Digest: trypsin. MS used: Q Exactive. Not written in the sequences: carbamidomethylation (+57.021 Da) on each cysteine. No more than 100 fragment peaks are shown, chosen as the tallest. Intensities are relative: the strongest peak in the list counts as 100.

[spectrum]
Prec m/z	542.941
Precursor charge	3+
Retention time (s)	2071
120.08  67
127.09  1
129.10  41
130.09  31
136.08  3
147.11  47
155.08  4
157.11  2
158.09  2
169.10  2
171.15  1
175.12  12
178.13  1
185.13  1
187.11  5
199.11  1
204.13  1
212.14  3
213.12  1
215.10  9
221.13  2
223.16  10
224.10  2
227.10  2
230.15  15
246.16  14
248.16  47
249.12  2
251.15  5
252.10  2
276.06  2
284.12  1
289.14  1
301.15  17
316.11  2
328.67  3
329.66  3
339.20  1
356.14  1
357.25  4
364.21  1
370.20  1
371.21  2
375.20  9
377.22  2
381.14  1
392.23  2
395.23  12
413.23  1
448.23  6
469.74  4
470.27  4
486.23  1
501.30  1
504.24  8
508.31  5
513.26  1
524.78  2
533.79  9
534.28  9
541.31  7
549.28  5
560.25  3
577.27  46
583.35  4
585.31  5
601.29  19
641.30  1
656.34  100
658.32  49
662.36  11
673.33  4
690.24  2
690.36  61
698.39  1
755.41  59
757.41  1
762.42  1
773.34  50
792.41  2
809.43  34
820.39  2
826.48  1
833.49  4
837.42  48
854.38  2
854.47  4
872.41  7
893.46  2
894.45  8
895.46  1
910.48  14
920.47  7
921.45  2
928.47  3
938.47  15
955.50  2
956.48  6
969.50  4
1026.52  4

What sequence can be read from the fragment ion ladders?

Precursor: m/z 542.941; charge: 3+; neutral mass: 1625.801 Da.

Reading from the C-terminal end, the y series starts at water plus a proton (19.018):
y1 175.12: +156.10 = R
y2 246.16: +71.04 = A
y3 375.20: +129.04 = E
y4 504.24: +129.04 = E
y5 601.29: +97.05 = P
y6 658.32: +57.03 = G
y7 773.34: +115.02 = D
y8 872.41: +99.07 = V
Beyond the last y ion, up to the whole peptide (MH+): 754.40 = a gap (residues unknown)

b series, reading in from the N-terminus, initial value a proton (1.007):
b ion 371.21: +370.20 = a gap (residues unknown)
b ion 470.27: +99.06 = V
b ion 541.31: +71.04 = A
b ion 656.34: +115.03 = D
b ion 755.41: +99.07 = V
b ion 854.47: +99.06 = V
b ion 969.50: +115.03 = D
b ion 1026.52: +57.02 = G

Combined: [370.20 Da]VADVVDGPEEAR. These steps give only the mass of each gap.

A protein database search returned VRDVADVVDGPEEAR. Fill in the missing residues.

The gap of 370.20 is VRD, calculated 370.196.
The whole peptide comes to 1625.801 Da, against 1625.801 measured.

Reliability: 99%
Labelled peaks: 175.12: y1; 246.16: y2; 375.20: y3; 504.24: y4; 601.29: y5; 301.15: y5²⁺; 658.32: y6; 329.66: y6²⁺; 773.34: y7; 872.41: y8; 371.21: b3; 470.27: b4; 541.31: b5; 656.34: b6; 328.67: b6²⁺; 755.41: b7; 854.47: b8; 969.50: b9; 1026.52: b10; 157.11: y1-H2O; 158.09: y1-NH3; 486.23: y4-H2O; 120.08: b2-NH3²⁺; 826.48: a8; 127.09: int(GP-CO); 155.08: int(GP); 187.11: int(DV-CO); 199.11: int(PE-CO); 215.10: int(DV); 227.10: int(PE); 284.12: int(GPE)